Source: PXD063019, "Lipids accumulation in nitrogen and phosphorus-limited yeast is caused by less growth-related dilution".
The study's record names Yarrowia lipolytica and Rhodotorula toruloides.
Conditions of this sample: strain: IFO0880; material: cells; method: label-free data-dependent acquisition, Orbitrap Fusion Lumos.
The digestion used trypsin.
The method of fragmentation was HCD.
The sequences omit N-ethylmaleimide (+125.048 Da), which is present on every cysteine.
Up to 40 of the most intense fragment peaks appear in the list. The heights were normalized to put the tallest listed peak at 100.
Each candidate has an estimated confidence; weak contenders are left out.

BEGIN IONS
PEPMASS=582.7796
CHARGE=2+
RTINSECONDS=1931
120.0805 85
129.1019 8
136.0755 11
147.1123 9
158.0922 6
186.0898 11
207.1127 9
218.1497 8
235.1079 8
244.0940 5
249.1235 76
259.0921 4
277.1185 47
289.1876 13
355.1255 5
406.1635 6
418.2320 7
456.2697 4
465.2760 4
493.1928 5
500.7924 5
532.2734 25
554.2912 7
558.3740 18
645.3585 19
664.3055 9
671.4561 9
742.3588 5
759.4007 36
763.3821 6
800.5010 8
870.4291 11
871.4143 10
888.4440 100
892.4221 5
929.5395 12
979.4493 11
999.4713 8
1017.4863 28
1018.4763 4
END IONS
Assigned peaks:
y1 +K 147.11
y2 +A 218.15
y3 +A 289.19
y4 +E 418.23
y5 +N 532.27
y6 +L 645.36
y7 +N 759.40
y8 +E 888.44
y9 +E 1017.49
b2 +FE 277.12
b3 +E 406.16
y1-H2O 129.10
y8-H2O 870.43
y8-NH3 871.41
y9-H2O 999.47
a2 249.12
EN internal 244.09
EE internal 259.09
immonium F 120.08
Putative IDs:
1) FEENLNEAAK (99%)
Chemical formula: C50H77N13O19 | Calculated monoisotopic mass: 1163.5459 Da | Precursor mass error: -1.0 ppm | Cleavages seen: 9 of 9 | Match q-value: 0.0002